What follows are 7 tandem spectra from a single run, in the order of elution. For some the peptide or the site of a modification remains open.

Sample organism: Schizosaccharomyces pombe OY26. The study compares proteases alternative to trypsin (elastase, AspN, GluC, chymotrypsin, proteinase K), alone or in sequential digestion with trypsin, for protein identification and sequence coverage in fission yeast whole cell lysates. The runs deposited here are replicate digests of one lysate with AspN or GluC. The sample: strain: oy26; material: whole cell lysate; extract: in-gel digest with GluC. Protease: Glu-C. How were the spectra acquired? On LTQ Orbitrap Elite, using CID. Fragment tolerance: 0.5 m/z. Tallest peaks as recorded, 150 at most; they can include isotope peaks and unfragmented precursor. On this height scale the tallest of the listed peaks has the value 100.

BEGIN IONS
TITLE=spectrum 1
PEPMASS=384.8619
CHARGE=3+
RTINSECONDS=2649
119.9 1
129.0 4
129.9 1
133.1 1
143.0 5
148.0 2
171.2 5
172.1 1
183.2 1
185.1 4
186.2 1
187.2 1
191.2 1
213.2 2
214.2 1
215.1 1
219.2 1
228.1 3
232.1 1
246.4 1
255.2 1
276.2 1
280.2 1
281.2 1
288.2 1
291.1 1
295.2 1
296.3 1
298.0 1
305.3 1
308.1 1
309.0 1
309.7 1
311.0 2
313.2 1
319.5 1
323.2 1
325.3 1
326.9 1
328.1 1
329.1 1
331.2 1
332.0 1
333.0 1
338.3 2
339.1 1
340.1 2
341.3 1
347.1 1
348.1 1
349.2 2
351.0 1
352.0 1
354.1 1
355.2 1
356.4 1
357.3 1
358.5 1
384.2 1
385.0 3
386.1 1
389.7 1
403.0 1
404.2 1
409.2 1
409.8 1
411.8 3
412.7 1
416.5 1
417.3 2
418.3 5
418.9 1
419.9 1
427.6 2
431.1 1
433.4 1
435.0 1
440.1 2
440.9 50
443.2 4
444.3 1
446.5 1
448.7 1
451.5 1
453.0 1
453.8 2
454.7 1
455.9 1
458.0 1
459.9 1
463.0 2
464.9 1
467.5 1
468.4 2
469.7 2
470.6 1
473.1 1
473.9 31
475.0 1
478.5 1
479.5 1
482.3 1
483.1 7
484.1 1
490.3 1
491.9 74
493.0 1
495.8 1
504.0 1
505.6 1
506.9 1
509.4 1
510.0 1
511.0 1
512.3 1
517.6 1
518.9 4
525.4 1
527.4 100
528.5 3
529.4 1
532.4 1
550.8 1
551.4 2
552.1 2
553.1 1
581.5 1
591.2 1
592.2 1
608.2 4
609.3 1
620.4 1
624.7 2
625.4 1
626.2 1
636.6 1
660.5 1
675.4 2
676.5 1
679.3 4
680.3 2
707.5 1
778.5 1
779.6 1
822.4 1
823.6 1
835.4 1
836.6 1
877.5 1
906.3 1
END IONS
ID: VAC(+57.02)FGKDVKE 98%
Order taken from the database: G5-K9
Peaks accounted for:
  143.0 a2
  148.0 y1
  171.2 b2
  338.3 y6 2+
  411.8 y7 2+
  491.9 y8 2+
  527.4 y9 2+
  675.4 y6
  676.5 y6 iso1

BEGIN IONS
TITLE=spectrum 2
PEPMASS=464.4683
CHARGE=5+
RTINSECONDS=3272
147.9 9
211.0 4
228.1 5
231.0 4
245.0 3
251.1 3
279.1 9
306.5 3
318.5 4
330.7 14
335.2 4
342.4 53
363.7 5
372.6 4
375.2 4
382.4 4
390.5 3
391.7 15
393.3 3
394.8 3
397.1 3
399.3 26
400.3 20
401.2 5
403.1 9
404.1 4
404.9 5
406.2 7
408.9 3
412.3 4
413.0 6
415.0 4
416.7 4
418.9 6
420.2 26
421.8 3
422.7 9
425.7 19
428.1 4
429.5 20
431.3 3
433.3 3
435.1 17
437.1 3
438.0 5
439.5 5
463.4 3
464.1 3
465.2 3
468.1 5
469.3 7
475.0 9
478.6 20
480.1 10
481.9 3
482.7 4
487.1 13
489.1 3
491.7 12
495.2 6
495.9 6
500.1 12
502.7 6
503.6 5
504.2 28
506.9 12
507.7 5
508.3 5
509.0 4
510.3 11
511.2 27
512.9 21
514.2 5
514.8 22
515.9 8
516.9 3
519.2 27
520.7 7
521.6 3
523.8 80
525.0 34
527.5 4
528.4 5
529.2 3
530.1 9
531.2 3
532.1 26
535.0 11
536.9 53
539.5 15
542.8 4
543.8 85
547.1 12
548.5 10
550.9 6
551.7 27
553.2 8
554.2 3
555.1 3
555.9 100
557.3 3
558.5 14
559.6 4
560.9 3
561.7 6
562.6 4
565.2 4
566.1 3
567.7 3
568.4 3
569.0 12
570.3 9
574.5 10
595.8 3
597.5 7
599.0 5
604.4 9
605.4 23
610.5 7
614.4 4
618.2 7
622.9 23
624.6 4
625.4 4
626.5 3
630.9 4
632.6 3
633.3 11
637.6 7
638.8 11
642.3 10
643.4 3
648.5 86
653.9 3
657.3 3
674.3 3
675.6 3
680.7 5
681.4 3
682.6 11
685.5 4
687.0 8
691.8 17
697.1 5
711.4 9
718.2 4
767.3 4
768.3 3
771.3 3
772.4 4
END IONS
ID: VQKVRAARDPIEGLKKHIME 85%
Order taken from the database: V1-D9, P10-K15, K16-I18
Peaks accounted for:
  147.9 y1
  279.1 y2
  511.2 y4-H2O
  512.9 b9 2+
  657.3 y5
  682.6 b12 2+ or b6

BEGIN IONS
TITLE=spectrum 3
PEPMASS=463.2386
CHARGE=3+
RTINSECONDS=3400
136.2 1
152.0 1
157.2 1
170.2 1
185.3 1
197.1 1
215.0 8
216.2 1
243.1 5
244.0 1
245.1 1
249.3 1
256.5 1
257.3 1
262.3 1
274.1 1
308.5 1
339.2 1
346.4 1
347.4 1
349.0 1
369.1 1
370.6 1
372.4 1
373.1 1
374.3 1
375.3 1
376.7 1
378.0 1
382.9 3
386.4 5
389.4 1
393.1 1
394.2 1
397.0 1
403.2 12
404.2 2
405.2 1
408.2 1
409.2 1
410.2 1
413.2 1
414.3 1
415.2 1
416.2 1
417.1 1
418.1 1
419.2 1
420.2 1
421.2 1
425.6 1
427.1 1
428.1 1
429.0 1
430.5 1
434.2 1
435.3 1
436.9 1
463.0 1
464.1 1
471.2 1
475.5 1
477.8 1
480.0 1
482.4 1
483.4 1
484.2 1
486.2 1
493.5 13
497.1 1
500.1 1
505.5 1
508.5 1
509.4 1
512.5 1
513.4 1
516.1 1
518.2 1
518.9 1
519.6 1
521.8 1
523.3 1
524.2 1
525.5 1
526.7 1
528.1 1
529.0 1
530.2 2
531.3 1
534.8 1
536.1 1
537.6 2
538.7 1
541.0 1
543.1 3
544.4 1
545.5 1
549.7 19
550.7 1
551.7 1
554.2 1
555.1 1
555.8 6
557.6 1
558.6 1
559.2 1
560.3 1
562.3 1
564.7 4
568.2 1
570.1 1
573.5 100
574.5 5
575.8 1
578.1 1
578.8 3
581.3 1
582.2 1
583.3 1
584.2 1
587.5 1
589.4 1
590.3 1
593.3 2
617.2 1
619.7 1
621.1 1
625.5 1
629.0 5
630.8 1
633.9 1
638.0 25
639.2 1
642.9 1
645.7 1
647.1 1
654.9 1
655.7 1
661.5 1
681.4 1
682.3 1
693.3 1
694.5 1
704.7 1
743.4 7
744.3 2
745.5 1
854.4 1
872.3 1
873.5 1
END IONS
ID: LEC(+57.02)TLPRDVRE 98%
Order taken from the database: C3-L5, P6-V9, R10-E11
Peaks accounted for:
  215.0 a2
  243.1 b2
  386.4 y6 2+
  403.2 y3 or b3
  493.5 y8 2+ or b8 2+
  543.1 b9 2+
  573.5 y9 2+
  629.0 y10-H2O 2+
  638.0 y10 2+

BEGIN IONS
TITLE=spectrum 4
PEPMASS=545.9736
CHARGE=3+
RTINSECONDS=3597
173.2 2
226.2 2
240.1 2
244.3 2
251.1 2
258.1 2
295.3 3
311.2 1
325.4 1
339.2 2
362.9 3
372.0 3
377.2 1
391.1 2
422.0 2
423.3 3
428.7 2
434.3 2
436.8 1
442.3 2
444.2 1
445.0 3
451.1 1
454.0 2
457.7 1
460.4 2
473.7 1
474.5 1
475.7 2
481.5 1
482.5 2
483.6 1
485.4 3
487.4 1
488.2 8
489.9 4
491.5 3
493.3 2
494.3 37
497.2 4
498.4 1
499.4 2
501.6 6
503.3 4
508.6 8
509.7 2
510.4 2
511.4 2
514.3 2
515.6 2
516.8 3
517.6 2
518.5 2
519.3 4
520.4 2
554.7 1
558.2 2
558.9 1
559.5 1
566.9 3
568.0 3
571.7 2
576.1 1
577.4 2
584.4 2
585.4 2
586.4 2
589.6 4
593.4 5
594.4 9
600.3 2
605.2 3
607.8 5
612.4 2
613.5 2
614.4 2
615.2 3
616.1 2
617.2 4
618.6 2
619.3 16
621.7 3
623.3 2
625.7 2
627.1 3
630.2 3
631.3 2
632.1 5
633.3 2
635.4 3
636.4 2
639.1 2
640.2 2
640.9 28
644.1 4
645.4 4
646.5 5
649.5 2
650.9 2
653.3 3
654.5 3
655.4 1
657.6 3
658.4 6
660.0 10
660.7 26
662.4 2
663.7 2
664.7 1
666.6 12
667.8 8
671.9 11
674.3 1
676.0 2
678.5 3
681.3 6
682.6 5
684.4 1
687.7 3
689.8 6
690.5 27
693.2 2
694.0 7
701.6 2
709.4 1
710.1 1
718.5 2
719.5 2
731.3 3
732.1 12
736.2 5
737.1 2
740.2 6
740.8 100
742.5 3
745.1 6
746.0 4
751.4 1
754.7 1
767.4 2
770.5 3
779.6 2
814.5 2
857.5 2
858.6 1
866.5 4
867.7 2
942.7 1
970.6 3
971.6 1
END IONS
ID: unassigned

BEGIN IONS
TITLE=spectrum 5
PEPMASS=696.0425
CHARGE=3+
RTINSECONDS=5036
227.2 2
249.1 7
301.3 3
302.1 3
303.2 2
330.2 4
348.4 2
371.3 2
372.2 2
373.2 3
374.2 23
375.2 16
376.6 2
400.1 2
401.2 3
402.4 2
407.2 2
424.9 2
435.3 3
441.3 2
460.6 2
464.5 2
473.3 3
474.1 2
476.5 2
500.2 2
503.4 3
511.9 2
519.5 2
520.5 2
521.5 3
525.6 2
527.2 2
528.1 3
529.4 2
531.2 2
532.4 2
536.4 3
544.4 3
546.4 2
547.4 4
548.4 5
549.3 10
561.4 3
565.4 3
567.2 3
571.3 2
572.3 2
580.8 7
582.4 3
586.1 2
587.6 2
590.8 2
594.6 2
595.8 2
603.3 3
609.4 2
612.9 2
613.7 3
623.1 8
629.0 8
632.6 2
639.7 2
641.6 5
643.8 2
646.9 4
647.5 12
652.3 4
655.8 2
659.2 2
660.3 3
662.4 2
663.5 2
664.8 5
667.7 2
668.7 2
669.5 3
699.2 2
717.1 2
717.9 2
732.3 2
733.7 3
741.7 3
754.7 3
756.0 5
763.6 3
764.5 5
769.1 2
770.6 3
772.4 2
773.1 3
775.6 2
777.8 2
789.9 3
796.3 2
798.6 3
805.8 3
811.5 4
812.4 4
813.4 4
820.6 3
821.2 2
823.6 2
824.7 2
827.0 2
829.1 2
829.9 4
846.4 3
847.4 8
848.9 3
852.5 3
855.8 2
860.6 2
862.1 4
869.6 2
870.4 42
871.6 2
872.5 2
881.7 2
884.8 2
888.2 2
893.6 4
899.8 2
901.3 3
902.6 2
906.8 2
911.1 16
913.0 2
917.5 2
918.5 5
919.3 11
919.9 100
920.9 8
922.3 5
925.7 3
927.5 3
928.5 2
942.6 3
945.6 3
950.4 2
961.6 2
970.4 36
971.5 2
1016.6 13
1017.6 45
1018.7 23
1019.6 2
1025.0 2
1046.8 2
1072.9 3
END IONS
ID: ALVKLTDGTNGADLRNVVTE 95%
Order taken from the database: A1-G8, T9-G11, D13-V17
Peaks accounted for:
  249.1 y2
  798.6 b8
  870.4 b17 2+
  919.9 b18 2+
  945.6 y8
  970.4 b19 2+
  1016.6 y9

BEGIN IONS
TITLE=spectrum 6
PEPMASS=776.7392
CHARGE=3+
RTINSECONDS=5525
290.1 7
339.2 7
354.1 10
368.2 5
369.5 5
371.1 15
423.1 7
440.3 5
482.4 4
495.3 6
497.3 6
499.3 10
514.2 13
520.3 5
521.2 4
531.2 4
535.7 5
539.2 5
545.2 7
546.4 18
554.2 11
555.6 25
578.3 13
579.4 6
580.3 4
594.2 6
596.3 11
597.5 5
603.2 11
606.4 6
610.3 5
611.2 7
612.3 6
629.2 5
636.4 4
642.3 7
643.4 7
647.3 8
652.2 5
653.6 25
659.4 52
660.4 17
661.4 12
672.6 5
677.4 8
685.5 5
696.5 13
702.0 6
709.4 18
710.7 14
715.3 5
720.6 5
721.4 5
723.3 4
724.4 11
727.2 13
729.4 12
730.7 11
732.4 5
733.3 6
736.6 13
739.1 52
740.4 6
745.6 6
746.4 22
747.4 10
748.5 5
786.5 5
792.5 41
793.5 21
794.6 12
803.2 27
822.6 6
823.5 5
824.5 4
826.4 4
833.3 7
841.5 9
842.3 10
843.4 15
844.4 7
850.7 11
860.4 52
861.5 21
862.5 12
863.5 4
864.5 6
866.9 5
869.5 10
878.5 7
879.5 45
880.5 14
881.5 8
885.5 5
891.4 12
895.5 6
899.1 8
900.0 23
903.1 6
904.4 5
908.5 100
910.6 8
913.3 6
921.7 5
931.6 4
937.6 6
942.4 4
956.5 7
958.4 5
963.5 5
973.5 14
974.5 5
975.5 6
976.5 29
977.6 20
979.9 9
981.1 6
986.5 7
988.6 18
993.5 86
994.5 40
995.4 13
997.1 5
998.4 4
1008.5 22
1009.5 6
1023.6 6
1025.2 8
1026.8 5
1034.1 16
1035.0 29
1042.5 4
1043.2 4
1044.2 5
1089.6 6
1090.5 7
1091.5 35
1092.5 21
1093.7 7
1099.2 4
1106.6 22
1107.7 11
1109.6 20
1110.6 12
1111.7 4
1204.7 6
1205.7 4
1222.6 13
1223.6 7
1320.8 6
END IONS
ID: unidentified

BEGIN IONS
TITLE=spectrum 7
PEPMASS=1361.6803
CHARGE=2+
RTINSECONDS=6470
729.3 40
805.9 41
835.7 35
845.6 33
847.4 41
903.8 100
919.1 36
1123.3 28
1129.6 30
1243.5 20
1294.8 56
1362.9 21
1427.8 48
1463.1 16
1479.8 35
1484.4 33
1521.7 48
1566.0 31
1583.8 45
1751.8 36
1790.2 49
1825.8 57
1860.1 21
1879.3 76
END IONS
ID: unassigned